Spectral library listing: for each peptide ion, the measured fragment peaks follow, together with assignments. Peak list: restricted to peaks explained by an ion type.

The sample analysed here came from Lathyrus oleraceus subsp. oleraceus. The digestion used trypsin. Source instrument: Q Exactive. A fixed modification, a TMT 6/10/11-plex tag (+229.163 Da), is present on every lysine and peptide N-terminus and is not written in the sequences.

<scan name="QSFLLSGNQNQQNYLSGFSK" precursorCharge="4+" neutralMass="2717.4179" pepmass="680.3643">
<mzs>120.0810 136.0755 230.1703 358.2286 376.2755 427.2504 445.2617 463.3081 564.3347 574.3195 592.3296 610.3763 667.3974 677.4166 705.4136 754.4308 818.4972 867.5092 905.5280 1076.5928</mzs>
<intensities>53 51 100 14 62 5 26 59 9 8 67 12 31 8 92 43 32 9 9 7</intensities>
<annotation>"imm F" "imm Y" "whole tag" "b(1)" "y(1)" "b(2)-H2O" "b(2)" "y(2)" "a(3)" "b(3)-H2O" "b(3)" "y(3)" "y(4)" "a(4)" "b(4)" "y(5)" "b(5)" "y(6)" "b(6)" "b(8)"</annotation>
</scan>
Assignment confidence: 99%